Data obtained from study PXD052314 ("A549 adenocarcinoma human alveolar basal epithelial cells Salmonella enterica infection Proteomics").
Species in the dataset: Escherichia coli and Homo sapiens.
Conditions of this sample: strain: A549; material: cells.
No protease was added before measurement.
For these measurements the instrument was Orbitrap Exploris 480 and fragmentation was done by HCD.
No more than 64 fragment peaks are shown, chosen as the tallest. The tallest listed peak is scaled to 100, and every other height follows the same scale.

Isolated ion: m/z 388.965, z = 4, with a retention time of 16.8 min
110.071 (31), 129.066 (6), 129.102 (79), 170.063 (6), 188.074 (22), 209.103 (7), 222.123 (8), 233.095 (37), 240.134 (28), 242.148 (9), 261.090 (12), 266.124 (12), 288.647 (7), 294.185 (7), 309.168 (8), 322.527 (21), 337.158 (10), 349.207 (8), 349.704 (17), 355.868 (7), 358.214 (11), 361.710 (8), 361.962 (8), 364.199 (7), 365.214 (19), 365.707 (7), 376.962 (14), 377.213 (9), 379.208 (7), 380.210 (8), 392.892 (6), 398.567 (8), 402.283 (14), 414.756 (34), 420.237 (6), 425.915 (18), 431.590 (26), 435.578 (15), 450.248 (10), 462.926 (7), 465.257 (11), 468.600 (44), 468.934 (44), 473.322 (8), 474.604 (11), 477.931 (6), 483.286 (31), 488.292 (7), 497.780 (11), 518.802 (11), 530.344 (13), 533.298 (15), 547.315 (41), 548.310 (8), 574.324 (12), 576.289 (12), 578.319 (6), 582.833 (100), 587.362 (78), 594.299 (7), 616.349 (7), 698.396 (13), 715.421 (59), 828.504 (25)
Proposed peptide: MEKAGAHLQGGAKRV, 99%
PTMs: none | Chemical formula: C65H113N23O19S | Intensity explained: 60% | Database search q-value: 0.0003 | Species: Homo sapiens | Stretches of unproven order: K13-V15
Ion assignments: 110.07 imm. H | 129.07 internal AG | 209.10 internal AH | 233.10 a2 | 242.15 internal LQ | 261.09 b2 | 266.12 internal GAH | 294.19 y6^2+ | 322.53 y9^3+ | 349.70 y7-17^2+ | 358.21 y7^2+ | 365.21 y11^3+ | 379.21 internal HLQ | 402.28 y3 | 414.76 y8^2+ | 431.59 y13^3+ | 450.25 internal AHLQ | 473.32 y4 | 474.60 y14^3+ | 483.29 y9^2+ | 518.80 y10^2+ | 530.34 y5 | 547.32 y11^2+ | 574.32 y12-17^2+ | 576.29 b12^2+ | 582.83 y12^2+ | 587.36 y6 | 698.40 y7-17 | 715.42 y7 | 828.50 y8